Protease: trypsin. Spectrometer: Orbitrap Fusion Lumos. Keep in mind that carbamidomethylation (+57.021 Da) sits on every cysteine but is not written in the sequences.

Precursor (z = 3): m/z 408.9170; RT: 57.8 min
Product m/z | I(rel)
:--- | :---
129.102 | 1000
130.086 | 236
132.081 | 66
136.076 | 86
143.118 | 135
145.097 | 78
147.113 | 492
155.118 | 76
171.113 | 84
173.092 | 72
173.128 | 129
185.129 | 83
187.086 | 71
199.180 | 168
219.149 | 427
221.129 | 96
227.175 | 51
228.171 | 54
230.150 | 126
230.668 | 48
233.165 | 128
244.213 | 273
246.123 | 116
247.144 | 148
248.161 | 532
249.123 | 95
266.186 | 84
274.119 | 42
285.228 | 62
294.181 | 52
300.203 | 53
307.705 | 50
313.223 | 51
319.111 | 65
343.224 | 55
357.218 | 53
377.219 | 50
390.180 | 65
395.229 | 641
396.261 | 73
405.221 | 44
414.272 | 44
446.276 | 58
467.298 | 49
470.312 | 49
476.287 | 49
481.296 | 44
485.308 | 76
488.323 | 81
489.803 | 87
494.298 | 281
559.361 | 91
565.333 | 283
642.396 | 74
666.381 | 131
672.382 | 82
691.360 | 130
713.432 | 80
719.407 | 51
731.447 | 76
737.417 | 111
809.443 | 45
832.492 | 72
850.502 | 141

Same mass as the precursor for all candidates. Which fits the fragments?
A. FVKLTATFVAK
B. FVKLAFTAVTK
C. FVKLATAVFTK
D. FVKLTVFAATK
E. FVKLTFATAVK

Answer: C (FVKLATAVFTK). Matched b and y ion counts: 7 for A, 9 for B, 13 for C, 7 for D and 6 for E.

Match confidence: secure, 99%
Interpreted peaks: 129.102 [y1-H2O+], 130.086 [y1-NH3+], 143.118 [internal AV-CO], 145.097 [internal AT-CO], 147.113 [y1+], 171.113 [internal AV], 173.092 [internal AT], 185.129 [internal LA], 219.149 [a2+], 221.129 [internal FT-CO], 228.171 [internal VK], 230.150 [y2-H2O+], 247.144 [b2+], 248.161 [y2+], 249.123 [internal FT], 313.223 [internal KLA], 357.218 [b7-H2O++], 377.219 [y3-H2O+], 395.229 [y3+], 414.272 [internal KLAT], 470.312 [b4-H2O+], 476.287 [y4-H2O+], 488.323 [b4+], 489.803 [y9++], 494.298 [y4+], 559.361 [b5+], 565.333 [y5+], 642.396 [b6-H2O+], 666.381 [y6+], 713.432 [b7-H2O+], 719.407 [y7-H2O+], 731.447 [b7+], 737.417 [y7+], 832.492 [y8-H2O+], 850.502 [y8+]